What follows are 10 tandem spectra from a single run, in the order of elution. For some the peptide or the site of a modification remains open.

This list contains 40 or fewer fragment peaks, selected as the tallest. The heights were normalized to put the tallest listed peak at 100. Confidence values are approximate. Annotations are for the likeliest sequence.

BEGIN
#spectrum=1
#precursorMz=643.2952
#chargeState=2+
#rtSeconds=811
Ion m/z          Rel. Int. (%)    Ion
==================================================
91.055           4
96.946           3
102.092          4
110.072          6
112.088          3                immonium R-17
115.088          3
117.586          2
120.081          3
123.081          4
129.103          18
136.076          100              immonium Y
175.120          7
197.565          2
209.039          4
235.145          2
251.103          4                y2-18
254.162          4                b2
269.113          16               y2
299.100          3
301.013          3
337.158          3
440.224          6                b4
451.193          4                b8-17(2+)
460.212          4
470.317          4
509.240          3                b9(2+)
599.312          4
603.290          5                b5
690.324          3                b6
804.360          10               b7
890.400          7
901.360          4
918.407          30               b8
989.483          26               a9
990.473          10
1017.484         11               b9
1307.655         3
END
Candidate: RPGEYSNNVYS
Estimated probability: 99%
Mass error: +1.8 ppm
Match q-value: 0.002
From protein: Putative Signal peptide peptidase SppA (NITMOv2_3323, A0A0K2GFI8)
Specificity: one end was not made by the enzyme

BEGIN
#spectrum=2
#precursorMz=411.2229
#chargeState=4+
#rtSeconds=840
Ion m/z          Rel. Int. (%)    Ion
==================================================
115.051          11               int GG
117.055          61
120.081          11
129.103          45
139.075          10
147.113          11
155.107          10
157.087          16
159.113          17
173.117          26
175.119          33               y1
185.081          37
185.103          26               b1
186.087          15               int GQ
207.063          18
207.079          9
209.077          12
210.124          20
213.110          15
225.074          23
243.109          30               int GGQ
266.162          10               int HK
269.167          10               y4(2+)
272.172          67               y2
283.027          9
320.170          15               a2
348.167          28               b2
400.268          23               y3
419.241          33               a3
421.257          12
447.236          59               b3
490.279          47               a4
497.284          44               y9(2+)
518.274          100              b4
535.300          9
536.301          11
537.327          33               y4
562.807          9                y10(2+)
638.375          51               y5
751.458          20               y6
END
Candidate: (+27.99)-RYVAMGGQITHKPR
Estimated probability: 85%
Mass error: +3.4 ppm
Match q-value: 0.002
From protein: Putative Nitrite oxidoreductase, cytochrome c containing membrane subunit (NITMOv2_3640, A0A0K2GHE3)

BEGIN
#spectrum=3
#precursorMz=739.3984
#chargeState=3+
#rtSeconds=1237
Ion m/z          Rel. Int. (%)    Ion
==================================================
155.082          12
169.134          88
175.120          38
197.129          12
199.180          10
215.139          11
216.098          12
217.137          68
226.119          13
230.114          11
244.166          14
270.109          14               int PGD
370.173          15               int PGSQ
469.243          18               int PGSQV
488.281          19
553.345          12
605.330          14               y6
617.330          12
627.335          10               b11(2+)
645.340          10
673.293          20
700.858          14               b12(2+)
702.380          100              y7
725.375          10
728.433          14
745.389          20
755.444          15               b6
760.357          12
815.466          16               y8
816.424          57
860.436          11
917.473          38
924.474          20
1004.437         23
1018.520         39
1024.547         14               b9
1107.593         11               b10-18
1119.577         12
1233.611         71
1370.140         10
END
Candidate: KVRIEEPGDTQFLPGSQVSK picked at isotope +1
Estimated probability: 90%
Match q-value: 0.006
From protein: DNA-directed RNA polymerase subunit beta' (rpoC, A0A0K2G9J9)

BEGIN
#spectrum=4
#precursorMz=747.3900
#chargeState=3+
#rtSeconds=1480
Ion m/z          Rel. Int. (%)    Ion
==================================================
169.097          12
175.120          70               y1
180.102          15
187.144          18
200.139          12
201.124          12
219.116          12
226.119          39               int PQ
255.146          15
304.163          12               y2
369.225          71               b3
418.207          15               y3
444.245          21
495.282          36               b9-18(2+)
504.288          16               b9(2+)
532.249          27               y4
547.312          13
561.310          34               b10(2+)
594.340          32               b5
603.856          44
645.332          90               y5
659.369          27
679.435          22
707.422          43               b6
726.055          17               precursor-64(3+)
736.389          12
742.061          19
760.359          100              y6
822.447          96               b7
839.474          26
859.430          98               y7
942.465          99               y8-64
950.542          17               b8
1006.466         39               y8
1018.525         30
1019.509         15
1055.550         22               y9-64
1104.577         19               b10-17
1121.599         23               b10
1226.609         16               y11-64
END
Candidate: (+27.99)-ALRPQIDKGNIM(+15.99)VDLNNER
Estimated probability: 90%
Mass error: +4.6 ppm
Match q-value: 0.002
From protein: Putative Outer membrane protein, OmpA/MotB family (NITMOv2_0198, A0A0K2G6R5)

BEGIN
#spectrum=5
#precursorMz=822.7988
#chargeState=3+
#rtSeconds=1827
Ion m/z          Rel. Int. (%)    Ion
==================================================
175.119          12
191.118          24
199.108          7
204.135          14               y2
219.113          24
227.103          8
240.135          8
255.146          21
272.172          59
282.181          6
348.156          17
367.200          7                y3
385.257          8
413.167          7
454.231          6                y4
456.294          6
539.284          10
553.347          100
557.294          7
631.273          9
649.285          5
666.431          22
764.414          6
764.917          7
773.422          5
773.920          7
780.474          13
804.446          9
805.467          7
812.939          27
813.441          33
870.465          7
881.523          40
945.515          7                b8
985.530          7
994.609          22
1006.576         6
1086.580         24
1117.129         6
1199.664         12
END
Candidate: AVRNYLVELGVGANRLSVVSYGK picked at isotope +2
Estimated probability: 55%

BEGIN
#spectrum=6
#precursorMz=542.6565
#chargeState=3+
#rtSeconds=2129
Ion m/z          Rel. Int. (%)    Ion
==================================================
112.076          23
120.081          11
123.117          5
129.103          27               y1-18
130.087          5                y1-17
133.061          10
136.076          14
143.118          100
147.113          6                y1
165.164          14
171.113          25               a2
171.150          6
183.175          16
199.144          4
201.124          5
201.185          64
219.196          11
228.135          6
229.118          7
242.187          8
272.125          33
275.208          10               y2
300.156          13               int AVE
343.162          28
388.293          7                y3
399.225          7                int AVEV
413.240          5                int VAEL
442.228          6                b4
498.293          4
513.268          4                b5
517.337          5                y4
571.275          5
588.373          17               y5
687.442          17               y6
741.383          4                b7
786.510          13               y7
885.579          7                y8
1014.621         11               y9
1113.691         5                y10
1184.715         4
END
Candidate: (+27.99)-GIDKAVEVVVAELKK
Estimated probability: 60%
Runners-up: GIDK(+27.99)AVEVVVAELKK (30%)
From protein: Chaperonin GroEL (groEL, A0A0K2G9S5)

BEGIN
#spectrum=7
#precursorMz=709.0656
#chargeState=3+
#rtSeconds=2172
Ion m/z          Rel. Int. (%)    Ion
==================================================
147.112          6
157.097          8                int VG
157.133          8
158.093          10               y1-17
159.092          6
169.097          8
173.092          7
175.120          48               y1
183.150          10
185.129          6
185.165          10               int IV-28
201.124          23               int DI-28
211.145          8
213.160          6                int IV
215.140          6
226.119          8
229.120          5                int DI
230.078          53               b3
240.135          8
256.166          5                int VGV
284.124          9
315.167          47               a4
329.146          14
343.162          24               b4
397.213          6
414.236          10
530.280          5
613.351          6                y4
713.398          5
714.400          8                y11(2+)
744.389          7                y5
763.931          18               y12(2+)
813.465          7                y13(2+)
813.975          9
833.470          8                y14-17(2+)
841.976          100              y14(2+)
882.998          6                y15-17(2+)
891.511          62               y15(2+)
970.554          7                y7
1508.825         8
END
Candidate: GGDIVGVVSVRDLLMFYKR picked at isotope +1
Estimated probability: 99%
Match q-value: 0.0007
From protein: CBS domain-containing protein (NITMOv2_1735, A0A0K2GB32)

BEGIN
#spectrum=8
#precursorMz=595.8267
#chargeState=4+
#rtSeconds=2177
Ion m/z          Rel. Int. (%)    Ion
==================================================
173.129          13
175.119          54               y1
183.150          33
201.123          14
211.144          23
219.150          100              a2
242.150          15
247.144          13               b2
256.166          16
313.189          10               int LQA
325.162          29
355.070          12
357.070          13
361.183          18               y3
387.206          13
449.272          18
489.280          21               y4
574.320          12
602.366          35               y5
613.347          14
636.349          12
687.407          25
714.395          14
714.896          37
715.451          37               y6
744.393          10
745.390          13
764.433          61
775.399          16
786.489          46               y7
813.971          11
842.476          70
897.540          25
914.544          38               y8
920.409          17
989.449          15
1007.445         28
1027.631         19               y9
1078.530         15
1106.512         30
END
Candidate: FVGYDRLEADSVLQAILKGER picked at isotope +1
Estimated probability: 90%
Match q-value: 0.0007
From protein: Alanine--tRNA ligase (alaS, A0A0K2GD80)

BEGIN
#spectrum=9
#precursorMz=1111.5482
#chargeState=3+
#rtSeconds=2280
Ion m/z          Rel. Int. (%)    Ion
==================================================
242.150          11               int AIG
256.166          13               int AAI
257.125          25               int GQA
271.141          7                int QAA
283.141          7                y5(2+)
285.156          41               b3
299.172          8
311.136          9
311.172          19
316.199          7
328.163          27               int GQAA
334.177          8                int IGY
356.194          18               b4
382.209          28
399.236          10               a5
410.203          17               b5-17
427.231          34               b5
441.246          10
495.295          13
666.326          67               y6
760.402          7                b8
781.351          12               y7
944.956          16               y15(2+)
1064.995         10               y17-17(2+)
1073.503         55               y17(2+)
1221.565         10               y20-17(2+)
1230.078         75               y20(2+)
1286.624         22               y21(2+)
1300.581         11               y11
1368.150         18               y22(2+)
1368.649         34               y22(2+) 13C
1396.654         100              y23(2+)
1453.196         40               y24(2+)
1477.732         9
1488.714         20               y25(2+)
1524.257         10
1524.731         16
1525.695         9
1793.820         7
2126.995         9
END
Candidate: VGQAAIGYIPTDQEWRFVNIYEDTATSMR picked at isotope +1
Estimated probability: 90%
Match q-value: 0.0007

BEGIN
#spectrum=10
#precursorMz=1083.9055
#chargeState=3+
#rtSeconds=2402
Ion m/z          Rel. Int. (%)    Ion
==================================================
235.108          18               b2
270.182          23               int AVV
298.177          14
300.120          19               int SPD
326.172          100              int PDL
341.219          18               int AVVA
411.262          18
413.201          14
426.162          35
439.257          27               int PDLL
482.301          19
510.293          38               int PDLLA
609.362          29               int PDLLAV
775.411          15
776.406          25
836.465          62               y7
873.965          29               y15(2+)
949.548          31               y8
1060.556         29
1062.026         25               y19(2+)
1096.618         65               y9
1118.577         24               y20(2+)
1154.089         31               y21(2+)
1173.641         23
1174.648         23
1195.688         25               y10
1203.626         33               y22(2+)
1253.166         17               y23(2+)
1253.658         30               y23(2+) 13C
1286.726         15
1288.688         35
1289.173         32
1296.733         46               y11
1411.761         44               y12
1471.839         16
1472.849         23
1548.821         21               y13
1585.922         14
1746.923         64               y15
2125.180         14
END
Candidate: FSPDLLAVVALSSSDPTHDTVFISNYALLR picked at isotope +1
Estimated probability: 99%
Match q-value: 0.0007
From protein: Multidrug efflux system protein (NITMOv2_0025, A0A0K2G6J6)

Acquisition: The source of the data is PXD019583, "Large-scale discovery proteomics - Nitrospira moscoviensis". Biological source: Nitrospira moscoviensis. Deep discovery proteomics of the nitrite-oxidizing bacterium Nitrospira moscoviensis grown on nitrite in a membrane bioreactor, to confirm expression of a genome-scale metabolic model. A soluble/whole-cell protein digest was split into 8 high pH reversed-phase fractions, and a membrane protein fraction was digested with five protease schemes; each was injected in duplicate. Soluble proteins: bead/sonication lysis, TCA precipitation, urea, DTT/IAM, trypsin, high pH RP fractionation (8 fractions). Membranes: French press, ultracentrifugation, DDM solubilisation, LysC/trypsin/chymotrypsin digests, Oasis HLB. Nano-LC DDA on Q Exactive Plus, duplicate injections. The peptides come from proteins digested with trypsin.